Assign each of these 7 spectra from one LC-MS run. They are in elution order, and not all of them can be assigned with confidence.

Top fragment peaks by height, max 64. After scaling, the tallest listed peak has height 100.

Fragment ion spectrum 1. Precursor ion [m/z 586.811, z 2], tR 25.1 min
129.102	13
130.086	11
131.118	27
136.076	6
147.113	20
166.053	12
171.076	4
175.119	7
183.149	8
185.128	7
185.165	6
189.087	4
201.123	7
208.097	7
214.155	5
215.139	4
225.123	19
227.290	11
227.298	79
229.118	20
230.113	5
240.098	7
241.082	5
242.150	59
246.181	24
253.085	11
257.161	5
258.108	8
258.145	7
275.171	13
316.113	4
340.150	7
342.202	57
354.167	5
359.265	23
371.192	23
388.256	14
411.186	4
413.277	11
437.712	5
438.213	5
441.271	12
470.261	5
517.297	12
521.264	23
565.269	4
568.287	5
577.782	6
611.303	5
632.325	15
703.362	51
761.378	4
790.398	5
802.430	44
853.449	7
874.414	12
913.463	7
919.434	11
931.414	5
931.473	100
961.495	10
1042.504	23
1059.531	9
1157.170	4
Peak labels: 147.11 [y1], 275.17 [y2], 388.26 [y3], 517.30 [y4], 632.33 [y5], 703.36 [y6], 802.43 [y7], 931.47 [y8], 1059.53 [y9], 242.15 [b2], 371.19 [b3], 470.26 [b4], 129.10 [y1-H2O], 130.09 [y1-NH3], 257.16 [y2-H2O], 258.15 [y2-NH3], 913.46 [y8-H2O], 1042.50 [y9-NH3], 521.26 [y9-H2O++], 225.12 [b2-NH3], 354.17 [b3-NH3], 214.16 [a2], 201.12 [int. EV-CO], 229.12 [int. EV], 230.11 [int. QE-CO], 240.10 [int. QE-H2O], 258.11 [int. QE], 316.11 [int. ADE]
Interpretation: IQEVADELQK (prob. 0.99)

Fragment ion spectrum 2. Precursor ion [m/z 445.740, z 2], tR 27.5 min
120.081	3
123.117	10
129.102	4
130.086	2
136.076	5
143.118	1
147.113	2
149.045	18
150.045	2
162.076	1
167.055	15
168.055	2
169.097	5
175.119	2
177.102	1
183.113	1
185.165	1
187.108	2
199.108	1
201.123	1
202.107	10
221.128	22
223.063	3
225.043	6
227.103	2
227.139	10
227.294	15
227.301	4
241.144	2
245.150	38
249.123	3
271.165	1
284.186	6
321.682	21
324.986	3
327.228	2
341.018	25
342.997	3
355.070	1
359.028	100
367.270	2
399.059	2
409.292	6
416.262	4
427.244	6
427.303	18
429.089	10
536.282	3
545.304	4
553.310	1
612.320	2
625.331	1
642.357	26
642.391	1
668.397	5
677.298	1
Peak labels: 175.12 [y1], 416.26 [y3], 545.30 [y4], 642.36 [y5], 321.68 [y5++], 249.12 [b2], 625.33 [y5-NH3], 221.13 [a2], 120.08 [imm F]
Interpretation: TFPEIQR (prob. 0.95)

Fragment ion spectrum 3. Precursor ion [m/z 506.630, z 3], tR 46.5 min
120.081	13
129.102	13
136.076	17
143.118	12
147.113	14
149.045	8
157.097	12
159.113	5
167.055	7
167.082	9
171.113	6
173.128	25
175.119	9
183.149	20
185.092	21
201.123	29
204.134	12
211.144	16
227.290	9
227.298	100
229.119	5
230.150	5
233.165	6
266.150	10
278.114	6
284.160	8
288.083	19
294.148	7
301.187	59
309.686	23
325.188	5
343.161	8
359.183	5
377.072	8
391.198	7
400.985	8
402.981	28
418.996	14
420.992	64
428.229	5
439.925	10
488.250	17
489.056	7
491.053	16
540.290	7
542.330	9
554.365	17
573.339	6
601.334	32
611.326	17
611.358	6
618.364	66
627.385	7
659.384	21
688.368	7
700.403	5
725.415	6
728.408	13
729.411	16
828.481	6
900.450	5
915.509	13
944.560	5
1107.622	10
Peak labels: 147.11 [y1], 294.15 [y2], 618.36 [y5], 309.69 [y5++], 944.56 [y8], 1107.62 [y9], 659.38 [y11++], 439.93 [y11+++], 201.12 [b2], 688.37 [b6], 129.10 [y1-H2O], 230.15 [y2-CH4SO], 554.37 [y5-CH4SO], 601.33 [y5-NH3], 700.40 [y6-NH3], 627.39 [y11-CH4SO++], 173.13 [a2], 391.20 [int. IYN], 488.25 [int. PIYN], 136.08 [imm Y]
Interpretation: LSPIYNLVPVKM(ox)K (prob. 0.99)

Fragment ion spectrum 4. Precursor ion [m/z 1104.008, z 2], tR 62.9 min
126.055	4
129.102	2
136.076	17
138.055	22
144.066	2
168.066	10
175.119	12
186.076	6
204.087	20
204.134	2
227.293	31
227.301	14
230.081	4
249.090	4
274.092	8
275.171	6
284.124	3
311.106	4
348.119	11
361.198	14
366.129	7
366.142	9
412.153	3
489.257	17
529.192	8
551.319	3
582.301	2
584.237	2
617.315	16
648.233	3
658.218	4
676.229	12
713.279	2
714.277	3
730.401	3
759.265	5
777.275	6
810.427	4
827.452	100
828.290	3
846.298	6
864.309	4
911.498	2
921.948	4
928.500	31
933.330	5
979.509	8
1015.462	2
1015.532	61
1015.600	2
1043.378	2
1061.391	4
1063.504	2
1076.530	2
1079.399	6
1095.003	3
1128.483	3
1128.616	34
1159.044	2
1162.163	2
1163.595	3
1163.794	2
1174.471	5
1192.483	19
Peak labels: 175.12 [y1], 361.20 [y2], 489.26 [y3], 617.32 [y4], 730.40 [y5], 827.45 [y6], 928.50 [y7], 1015.53 [y8], 1128.62 [y9], 366.13 [b3], 529.19 [b4], 676.23 [b5], 777.28 [b6], 864.31 [b7], 1079.40 [b9], 1192.48 [b10], 810.43 [y6-NH3], 348.12 [b3-H2O], 658.22 [b5-H2O], 713.28 [b6-CH4SO], 759.27 [b6-H2O], 846.30 [b7-H2O], 933.33 [b8-H2O], 1061.39 [b9-H2O], 1128.48 [b10-CH4SO], 1174.47 [b10-H2O], 648.23 [a5], 1095.00 [p-H2O++], 249.09 [int. M(ox)T], 311.11 [int. YM(ox)], 412.15 [int. YM(ox)T], 136.08 [imm Y]
Interpretation: DSYYM(ox)TSSQLSTPLQQWR (prob. 0.99)

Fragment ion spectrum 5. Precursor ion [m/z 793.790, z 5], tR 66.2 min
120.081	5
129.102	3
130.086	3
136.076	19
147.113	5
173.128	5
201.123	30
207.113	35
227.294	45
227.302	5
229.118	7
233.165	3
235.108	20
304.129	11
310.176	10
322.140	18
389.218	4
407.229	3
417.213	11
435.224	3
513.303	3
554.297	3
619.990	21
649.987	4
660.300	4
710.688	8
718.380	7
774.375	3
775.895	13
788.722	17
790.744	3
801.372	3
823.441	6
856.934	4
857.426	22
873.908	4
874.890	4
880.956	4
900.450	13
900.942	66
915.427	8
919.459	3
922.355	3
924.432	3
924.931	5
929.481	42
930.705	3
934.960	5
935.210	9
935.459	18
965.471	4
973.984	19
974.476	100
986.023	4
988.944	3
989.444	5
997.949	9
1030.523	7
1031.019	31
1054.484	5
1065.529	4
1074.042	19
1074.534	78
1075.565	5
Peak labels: 147.11 [y1], 823.44 [y14++], 880.96 [y15++], 929.48 [y16++], 619.99 [y16+++], 986.02 [y17++], 229.12 [b2], 873.91 [b15++], 924.43 [b16++], 997.95 [b17++], 1054.48 [b18++], 129.10 [y1-H2O], 130.09 [y1-NH3], 915.43 [b16-H2O++], 988.94 [b17-H2O++], 989.44 [b17-NH3++], 201.12 [a2], 136.08 [imm Y], 924.93 [b16++ 13C]
Interpretation: DIASTPHELYRNDYATM(ox)LPDSTEIDQDTINRIIK (prob. 0.60)

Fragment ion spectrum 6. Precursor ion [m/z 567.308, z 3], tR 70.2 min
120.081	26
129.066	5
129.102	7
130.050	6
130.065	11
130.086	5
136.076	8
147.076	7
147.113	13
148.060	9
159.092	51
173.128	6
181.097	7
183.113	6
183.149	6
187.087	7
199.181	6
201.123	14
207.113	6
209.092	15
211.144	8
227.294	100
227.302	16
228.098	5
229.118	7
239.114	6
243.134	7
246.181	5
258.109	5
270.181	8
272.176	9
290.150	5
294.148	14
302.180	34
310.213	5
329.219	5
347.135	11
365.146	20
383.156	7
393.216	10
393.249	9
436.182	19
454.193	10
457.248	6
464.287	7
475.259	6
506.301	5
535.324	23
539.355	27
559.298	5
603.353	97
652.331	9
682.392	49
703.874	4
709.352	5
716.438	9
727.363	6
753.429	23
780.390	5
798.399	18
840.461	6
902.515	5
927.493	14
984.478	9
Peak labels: 147.11 [y1], 294.15 [y2], 393.22 [y3], 506.30 [y4], 603.35 [y5], 302.18 [y5++], 716.44 [y6], 902.52 [y7], 229.12 [b2], 727.36 [b7], 798.40 [b8], 984.48 [b9], 129.10 [y1-H2O], 130.09 [y1-NH3], 329.22 [y3-CH4SO], 539.36 [y5-CH4SO], 270.18 [y5-CH4SO++], 652.33 [b6-H2O], 709.35 [b7-H2O], 780.39 [b8-H2O], 201.12 [a2], 310.21 [int. PLV], 457.25 [int. PLVM(ox)], 159.09 [imm W]
Interpretation: EVLEQAGAWIPLVM(ox)K (prob. 0.99)

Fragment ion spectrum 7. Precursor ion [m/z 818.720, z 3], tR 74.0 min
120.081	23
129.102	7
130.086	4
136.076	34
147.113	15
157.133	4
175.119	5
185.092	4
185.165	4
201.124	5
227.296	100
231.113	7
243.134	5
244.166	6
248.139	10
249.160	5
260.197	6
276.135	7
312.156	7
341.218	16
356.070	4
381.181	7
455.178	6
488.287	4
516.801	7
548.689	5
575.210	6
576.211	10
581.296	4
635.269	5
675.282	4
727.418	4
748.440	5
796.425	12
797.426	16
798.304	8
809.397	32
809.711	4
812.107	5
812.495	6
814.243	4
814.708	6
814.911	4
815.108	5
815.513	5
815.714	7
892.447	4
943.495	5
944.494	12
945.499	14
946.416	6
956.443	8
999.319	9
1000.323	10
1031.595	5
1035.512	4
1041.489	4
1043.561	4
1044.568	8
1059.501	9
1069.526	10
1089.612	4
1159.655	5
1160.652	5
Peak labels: 147.11 [y1], 381.18 [y3], 581.30 [y5], 956.44 [y8], 1069.53 [y9], 635.27 [b5], 946.42 [b8], 1059.50 [b9], 129.10 [y1-H2O], 130.09 [y1-NH3], 892.45 [y8-CH4SO], 455.18 [b4-NH3], 1041.49 [b9-H2O], 312.16 [int. PVD], 136.08 [imm Y]
Interpretation: QVEDYPVDLYYLM(ox)DLSLSM(ox)K (prob. 0.90)

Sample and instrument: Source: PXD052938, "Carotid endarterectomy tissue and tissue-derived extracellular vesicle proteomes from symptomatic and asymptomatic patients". The biological source of the sample is Homo sapiens. Carotid endarterectomy specimens from symptomatic and asymptomatic patients were dissected into the maximally diseased plaque zone and adjacent marginal zones. Extracellular vesicles were isolated from each region and profiled by label-free proteomics alongside a subset of intact tissues. The aim is to see how the plaque vesicle proteome differs by symptom status and tissue region. Enzyme used for proteolysis: trypsin. Fragmentation: HCD; instrument: Orbitrap Exploris 480.